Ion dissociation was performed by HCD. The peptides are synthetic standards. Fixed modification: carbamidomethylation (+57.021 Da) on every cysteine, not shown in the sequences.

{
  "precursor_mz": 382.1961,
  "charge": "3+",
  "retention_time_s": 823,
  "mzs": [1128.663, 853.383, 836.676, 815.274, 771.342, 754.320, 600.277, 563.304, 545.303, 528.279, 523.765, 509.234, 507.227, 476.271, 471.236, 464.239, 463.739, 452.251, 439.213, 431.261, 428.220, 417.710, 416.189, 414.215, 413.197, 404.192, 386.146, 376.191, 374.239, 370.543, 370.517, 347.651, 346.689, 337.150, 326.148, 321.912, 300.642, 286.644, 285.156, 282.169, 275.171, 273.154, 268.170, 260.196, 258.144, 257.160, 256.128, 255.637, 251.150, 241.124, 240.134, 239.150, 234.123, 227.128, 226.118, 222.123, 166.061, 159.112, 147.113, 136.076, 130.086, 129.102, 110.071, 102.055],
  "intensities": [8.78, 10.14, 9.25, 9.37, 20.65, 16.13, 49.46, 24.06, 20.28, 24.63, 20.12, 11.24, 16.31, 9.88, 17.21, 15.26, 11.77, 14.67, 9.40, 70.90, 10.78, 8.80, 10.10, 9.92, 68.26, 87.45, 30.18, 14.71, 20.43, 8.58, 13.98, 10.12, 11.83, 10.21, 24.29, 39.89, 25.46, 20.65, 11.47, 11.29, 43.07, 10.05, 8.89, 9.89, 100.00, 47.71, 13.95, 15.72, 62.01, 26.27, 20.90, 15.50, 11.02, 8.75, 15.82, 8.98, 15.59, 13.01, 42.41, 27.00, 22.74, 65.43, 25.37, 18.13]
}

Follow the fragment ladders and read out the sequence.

The neutral mass calculated from the precursor m/z 382.1961 and charge 3+ is 1143.566 Da.

y-ion series, C-terminus onward, starting at 19.018 (water plus a proton):
y1 147.113: +128.095 = K
y2 275.171: +128.058 = Q
y3 374.239: +99.068 = V
y4 431.261: +57.022 = G
y5 545.303: +114.042 = N
From the final y ion to the full peptide (MH+): 599.27 = a gap of unknown composition

b ladder from the N-terminus, baseline proton = 1.007:
b2 251.150: +250.143 = possibly H + L/I (order not shown)
b3 414.215: +163.065 = Y
b4 471.236: +57.021 = G
b5 600.277: +129.041 = E
b7 771.342: +171.065 = possibly G + N (order not shown)
Subtracting water and the last b ion from MH+: 355.22 = a gap of unknown composition

These singly charged ions give only part of the sequence: <250.143>YGENGVQK.

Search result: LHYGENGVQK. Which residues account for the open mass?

Gap 250.143 -> LH (250.143)
The peptide's calculated mass is 1143.567 Da.

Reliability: 0.99
Fragment matches: 102.055: imm. E, 110.071: imm. H, 129.102: y(1)-18, 130.086: y(1)-17, 136.076: imm. Y, 147.113: y(1), 251.150: b(2), 257.160: y(2)-18, 258.144: y(2)-17, 273.154: y(5)(2+), 275.171: y(2), 285.156: int. GVQ, 300.642: b(5)(2+), 374.239: y(3), 376.191: parent-18(3+), 414.215: b(3), 431.261: y(4), 471.236: b(4), 528.279: y(5)-17, 545.303: y(5), 600.277: b(5), 754.320: b(7)-17, 771.342: b(7), 853.383: b(8)-17